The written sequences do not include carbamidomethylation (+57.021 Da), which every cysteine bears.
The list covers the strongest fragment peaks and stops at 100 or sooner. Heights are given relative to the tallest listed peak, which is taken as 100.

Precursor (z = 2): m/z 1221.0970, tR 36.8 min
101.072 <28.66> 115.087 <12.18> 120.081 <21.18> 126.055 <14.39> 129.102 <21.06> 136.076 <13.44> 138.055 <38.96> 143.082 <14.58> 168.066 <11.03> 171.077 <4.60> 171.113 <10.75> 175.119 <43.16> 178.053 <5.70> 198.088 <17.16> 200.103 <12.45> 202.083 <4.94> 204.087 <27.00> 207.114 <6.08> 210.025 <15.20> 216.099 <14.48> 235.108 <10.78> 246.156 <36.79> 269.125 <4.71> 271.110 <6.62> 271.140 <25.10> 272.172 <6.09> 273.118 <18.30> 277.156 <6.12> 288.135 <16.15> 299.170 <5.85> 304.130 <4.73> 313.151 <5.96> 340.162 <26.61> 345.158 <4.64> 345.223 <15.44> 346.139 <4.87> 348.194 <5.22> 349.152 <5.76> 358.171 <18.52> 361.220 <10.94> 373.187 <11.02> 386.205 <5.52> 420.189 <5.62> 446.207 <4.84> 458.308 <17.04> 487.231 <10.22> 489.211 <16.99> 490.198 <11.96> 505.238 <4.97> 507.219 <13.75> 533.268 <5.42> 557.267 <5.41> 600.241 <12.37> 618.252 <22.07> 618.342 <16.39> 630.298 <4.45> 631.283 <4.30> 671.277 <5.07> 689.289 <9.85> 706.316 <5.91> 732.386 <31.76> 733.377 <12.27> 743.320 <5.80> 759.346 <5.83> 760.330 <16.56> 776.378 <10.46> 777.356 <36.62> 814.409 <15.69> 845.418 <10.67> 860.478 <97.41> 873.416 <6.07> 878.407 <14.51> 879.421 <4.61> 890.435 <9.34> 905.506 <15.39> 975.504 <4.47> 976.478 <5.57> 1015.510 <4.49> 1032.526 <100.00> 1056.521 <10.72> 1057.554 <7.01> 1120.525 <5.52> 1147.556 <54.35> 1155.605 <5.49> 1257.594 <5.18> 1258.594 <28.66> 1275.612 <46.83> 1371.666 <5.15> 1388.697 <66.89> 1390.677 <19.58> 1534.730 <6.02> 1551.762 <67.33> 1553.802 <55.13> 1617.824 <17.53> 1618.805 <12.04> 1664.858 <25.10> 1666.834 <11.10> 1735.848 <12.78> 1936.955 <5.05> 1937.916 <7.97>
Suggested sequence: AAQSFSNALYLQDGDKNCLVAR [99%]
Molecular formula: C104H165N31O35S
Source protein: Outer dynein arm-docking complex subunit 4 (ODAD4, Q96NG3)
Position in protein: 32-53
Taxon: Homo sapiens
Order not fixed by the main ion series: S6-N7
Assignments:
y9: 1032.526
y7: 860.478
y13: 1551.762
y12: 1388.697
y10: 1147.556
y11: 1275.612
y1: 175.119
y2: 246.156
b8: 777.356
y6: 732.386
Imm-Q: 101.072
y11-NH3: 1258.594
b4-H2O: 340.162
b3: 271.140
y14: 1664.858
Imm-F: 120.081
b4: 358.171
internal SNA: 273.118
internal QS-H2O: 198.088
y4: 458.308
b8-NH3: 760.330
y5: 618.342
y3: 345.223
b2: 143.082
internal QS: 216.099
Imm-Y: 136.076
internal AQ: 200.103
a2: 115.087
internal SF: 235.108
internal VA: 171.113
y13(2+): 776.378
b5-H2O: 487.231
b7-NH3: 689.289
b9: 890.435
internal LY: 277.156
internal SF-CO: 207.114
b9-NH3: 873.416
y13-NH3: 1534.730
b7: 706.316
internal NAL: 299.170
b8-H2O: 759.346
internal FSN: 349.152
internal FSNA: 420.189
internal SNAL: 386.205
internal ALY: 348.194
y11-H2O: 1257.594
y12-NH3: 1371.666
y17: 1936.955
b5: 505.238
internal SN: 202.083
y9-NH3: 1015.510
y8: 975.504

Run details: Derived from Homo sapiens. Sample conditions: material: ejaculated spermatozoa. Proteins were proteolysed with trypsin. Spectra were acquired by HCD fragmentation.